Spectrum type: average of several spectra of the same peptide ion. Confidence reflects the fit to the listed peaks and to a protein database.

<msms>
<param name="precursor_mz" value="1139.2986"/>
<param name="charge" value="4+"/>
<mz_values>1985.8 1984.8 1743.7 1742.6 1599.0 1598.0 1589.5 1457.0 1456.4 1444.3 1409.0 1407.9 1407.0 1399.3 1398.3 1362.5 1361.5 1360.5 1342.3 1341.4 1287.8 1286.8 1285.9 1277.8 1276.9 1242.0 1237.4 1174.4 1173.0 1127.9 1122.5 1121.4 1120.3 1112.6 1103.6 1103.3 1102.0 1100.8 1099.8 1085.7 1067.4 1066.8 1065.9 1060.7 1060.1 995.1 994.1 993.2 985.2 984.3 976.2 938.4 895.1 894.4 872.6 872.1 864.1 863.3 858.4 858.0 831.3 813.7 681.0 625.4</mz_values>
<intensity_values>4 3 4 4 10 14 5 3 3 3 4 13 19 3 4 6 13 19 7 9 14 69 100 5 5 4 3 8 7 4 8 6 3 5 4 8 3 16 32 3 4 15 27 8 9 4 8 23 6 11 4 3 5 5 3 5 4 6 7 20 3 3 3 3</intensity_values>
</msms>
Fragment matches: 831.3 is b_7 | 993.2 is b_17^2 | 1065.9 is y_27^3 | 1099.8 is y_18^2 | 1173.0 is y_19^2 | 1174.4 is b_10 | 1237.4 is y_20^2 | 1285.9 is y_21^2 | 1360.5 is b_11 | 1361.5 is b_11 M+1 | 1407.0 is y_23^2 | 1456.4 is y_24^2 | 1598.0 is y_27^2 | 1742.6 is b_15 | 1743.7 is b_15 M+1 | 1984.8 is b_17 | 1985.8 is b_17 M+1
Top hit: HSGFC[Carbamidomethyl]LETQNWPDAVNQPQFPPILLRPGEEYNHTTWFK [90%]
PTMs: carbamidomethylation on C5
Elemental formula: C209H297N55O59S
Share of listed intensity explained: 44%
From protein: Galactose mutarotase (Galm, Q66HG4)
Position in protein: 301-338
Order not fixed by the main ion series: H1-E7, T8-N10, P12-A14, N16-Q17, P21-K38

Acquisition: The sample was prepared from Rattus norvegicus. The technique used to fragment the peptides was CID. Fragment m/z values are accurate only to about 0.5.